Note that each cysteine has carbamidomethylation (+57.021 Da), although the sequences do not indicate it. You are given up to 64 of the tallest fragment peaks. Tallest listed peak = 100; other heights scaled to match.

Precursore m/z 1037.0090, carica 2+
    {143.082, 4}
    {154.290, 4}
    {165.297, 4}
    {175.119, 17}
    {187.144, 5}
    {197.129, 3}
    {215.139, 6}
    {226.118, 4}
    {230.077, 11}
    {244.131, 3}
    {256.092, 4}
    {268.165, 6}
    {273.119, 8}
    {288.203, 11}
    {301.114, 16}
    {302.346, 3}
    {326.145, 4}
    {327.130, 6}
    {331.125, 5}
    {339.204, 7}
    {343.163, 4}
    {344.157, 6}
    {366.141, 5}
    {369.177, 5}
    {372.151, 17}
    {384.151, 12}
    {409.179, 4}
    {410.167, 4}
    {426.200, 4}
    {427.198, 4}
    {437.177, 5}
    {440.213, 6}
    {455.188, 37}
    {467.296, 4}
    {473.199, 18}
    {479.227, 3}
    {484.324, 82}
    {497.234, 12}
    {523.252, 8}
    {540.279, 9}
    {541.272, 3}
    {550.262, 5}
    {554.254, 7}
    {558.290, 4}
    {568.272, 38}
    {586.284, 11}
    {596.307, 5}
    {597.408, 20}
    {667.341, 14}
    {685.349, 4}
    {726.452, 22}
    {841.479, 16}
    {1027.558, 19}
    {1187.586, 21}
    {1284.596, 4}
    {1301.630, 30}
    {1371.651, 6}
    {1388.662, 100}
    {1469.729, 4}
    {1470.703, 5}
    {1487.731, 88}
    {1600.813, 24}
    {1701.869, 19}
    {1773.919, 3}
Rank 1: GGDAATIVSNCWDELPVLR
Match confidence: 99%
Mods: only the fixed ones
Elemental formula: C89H141N25O30S
Bond coverage: 15 of 18
Residues the ladder does not order: G1-D3, P16-V17
Labelled peaks: 143.08 internal-AA, 175.12 y(1), 187.14 internal-TI-CO, 197.13 internal-PV, 215.14 internal-TI, 226.12 internal-AAT-H2O, 230.08 b(3), 244.13 internal-AAT, 273.12 a(4), 288.20 y(2), 301.11 b(4), 344.16 a(5), 372.15 b(5), 455.19 b(6)-H2O, 467.30 y(4)-NH3, 473.20 b(6), 484.32 y(4), 558.29 a(7), 568.27 b(7)-H2O, 586.28 b(7), 597.41 y(5), 667.34 b(8)-H2O, 685.35 b(8), 726.45 y(6), 841.48 y(7), 1027.56 y(8), 1187.59 y(9), 1284.60 y(10)-NH3, 1301.63 y(10), 1388.66 y(11), 1469.73 y(12)-H2O, 1470.70 y(12)-NH3, 1487.73 y(12), 1600.81 y(13), 1701.87 y(14)

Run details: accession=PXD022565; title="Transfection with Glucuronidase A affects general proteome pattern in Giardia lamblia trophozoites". The specimen is from Giardia duodenalis assemblage B. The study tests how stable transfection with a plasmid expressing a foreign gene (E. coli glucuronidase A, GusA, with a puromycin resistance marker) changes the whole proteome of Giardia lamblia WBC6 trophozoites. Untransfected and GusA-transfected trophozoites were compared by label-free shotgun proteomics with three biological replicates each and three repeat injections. Proteins were cut into peptides with trypsin. Instrument = Q Exactive HF; fragmentation = HCD.